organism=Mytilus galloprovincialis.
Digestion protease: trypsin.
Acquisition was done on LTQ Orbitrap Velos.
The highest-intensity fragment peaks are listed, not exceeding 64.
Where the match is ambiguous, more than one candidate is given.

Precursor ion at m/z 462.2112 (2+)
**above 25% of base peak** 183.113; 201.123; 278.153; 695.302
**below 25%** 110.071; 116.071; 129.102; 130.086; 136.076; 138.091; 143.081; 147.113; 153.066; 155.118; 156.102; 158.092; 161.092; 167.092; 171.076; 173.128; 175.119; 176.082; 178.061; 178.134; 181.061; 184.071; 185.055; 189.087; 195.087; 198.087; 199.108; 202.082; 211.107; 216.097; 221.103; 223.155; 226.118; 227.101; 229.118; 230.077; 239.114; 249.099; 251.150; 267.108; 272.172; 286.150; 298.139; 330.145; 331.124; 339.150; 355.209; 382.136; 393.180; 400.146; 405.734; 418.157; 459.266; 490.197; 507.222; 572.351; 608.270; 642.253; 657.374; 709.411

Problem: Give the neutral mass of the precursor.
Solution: 922.408 Da = 2 × (m/z − 1.00728).

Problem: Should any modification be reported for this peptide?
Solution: No modifications to list.

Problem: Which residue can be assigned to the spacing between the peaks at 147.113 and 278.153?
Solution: Delta = 131.040; match: methionine (M) (residue mass 131.040).

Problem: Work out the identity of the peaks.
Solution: y1 +K (147.11), y2 +M (278.15), y3 +D (393.18), y4 +N (507.22), y5 +T (608.27), y6 +S (695.30), b2 +EV (229.12), y1-H2O (129.10), y1-NH3 (130.09), y4-NH3 (490.20), y6-H2O^2 (339.15), b2-H2O (211.11), b3-H2O (298.14), a2 (201.12), internal TND (331.12), internal STND (418.16)

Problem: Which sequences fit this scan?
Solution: EVSTNDMK (secure, 99%)

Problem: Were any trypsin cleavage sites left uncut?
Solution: The peptide contains none.

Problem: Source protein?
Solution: Small ribosomal subunit protein eS1 (MGAL_10B057105, A0A8B6CX88), residues 158 to 165.

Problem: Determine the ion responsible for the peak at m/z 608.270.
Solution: What appears at m/z 608.270 is y5, namely the last 5 residues (TNDMK), charge 1+.